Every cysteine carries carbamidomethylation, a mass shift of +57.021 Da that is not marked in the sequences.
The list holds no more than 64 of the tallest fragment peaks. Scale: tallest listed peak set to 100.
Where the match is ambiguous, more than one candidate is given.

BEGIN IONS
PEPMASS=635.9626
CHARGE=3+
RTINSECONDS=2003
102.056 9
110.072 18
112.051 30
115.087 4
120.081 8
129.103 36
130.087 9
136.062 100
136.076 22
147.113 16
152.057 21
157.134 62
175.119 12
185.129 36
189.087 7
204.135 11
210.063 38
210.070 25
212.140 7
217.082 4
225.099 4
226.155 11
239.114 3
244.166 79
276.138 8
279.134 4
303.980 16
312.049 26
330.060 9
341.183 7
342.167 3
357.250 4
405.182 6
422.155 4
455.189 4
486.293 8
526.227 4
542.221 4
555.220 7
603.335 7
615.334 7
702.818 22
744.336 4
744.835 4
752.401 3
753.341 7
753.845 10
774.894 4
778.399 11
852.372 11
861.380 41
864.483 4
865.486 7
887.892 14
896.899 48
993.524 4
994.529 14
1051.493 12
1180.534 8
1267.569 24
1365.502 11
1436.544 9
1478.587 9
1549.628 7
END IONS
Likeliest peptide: IASETHSEGSEYEELPK, 99%
Elemental formula: C81H124N20O33 | Calculated mass: 1904.8640 Da | Error: +1.1 ppm | Intensity explained: 57% | Bonds covered: 13 of 16 | From protein: Proline-rich coiled-coil 2B (Prrc2b, F8WHT3) | Observed mass: 1904.866 Da
Identified fragments:
102.056 → imm E
110.072 → imm H
129.103 → y1-H2O+
130.087 → y1-NH3+
136.076 → imm Y
147.113 → y1+
157.134 → a2+
185.129 → b2+
189.087 → internal-SE-CO
217.082 → internal-SE
225.099 → internal-HS
226.155 → y2-H2O+
239.114 → internal-TH
244.166 → y2+
357.250 → y3+
422.155 → internal-EYE
455.189 → internal-SETH
486.293 → y4+
615.334 → y5+
702.818 → y12++
744.336 → y13-H2O++
744.835 → y13-NH3++
753.341 → y13++
753.845 → y13++ isotope
778.399 → y6+
852.372 → y15-H2O++
861.380 → y15++
887.892 → y16-H2O++
896.899 → y16++
1051.493 → y9+
1180.534 → y10+
1267.569 → y11+
1549.628 → b14+

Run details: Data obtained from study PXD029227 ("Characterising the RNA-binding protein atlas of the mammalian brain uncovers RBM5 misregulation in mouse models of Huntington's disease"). Material from Mus musculus was analysed. Experimental condition: material: brain hemisphere dissociated cells; genotype: wild type (R6/2 littermate); treatment: UV cross-linked (254 nm); extract: oligo(dT) pull-down of RNA-bound peptides; method: Q Exactive HF, C18 nanoLC, DDA. Digest: trypsin. How were the ions fragmented? By HCD.